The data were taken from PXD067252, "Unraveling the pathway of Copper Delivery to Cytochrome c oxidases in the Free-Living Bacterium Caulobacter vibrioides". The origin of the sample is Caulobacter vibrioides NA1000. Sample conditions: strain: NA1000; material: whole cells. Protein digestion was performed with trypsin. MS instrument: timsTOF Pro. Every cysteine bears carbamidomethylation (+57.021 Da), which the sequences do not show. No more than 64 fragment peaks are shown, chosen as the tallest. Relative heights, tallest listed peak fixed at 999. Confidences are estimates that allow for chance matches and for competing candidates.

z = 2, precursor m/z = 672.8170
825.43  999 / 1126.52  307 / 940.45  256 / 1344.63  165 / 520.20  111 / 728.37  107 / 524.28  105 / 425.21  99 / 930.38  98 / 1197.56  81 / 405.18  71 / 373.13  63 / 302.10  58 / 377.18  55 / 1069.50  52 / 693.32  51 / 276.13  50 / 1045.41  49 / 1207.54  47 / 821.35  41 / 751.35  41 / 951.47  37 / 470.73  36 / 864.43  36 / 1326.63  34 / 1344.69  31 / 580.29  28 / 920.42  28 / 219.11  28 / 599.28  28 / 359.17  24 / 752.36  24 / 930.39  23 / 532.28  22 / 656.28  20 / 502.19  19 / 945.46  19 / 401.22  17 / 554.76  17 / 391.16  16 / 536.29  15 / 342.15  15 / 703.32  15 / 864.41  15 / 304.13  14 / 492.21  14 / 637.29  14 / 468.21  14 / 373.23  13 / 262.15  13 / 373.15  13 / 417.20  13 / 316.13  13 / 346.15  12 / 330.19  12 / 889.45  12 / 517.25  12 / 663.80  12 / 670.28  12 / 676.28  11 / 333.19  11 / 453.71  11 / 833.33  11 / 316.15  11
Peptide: FAGEDPGFVYSR [99%]
Modifications: none | Calculated mass: 1343.6146 Da | Error: +3.6 ppm | Species: Caulobacter vibrioides | Residues the ladder does not order: G7-F8, S11-R12
Ion assignments: 219.11: b2, 262.15: y2, 276.13: b3, 302.10: internal-GED, 373.13: internal-AGED, 377.18: a4, 401.22: internal-PGFV, 405.18: b4, 425.21: y3, 470.73: y8^2, 492.21: a5, 520.20: b5, 524.28: y4, 554.76: y10-H2O^2, 599.28: y11^2, 728.37: y6, 821.35: b8, 825.43: y7, 920.42: b9, 940.45: y8, 1069.50: y9, 1126.52: y10, 1197.56: y11, 1344.63: p